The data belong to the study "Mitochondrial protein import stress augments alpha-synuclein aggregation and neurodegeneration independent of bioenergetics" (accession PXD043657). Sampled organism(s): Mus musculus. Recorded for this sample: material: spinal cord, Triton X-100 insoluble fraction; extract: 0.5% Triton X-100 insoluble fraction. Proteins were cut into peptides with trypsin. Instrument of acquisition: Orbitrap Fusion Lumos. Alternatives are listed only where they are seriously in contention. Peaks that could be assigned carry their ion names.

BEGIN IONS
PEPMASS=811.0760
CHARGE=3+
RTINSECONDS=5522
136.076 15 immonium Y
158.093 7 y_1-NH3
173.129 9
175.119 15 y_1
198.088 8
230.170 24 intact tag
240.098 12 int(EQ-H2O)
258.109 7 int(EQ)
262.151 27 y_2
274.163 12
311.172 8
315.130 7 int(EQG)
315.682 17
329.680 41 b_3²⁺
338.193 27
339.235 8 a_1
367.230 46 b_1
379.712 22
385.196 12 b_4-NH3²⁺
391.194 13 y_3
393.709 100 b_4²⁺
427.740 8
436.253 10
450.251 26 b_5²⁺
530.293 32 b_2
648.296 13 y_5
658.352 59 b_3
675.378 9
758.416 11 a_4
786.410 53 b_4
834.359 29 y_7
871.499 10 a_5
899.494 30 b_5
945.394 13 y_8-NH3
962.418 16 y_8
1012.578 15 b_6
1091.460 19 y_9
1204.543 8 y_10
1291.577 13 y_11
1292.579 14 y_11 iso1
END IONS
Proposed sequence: [TMT6plex]-HYQQLLQSLEQGEQEESR (prob. 99%)
Modifications: a TMT 6/10/11-plex tag on the N-terminus
Error: +3.4 ppm
Explained intensity: 84%
Bonds covered: 15 of 17
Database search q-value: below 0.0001
Source protein: Plectin (Plec, Q9QXS1)
Taxon: Mus musculus
Residues whose order the peaks leave open: G12-E13, Q14-E15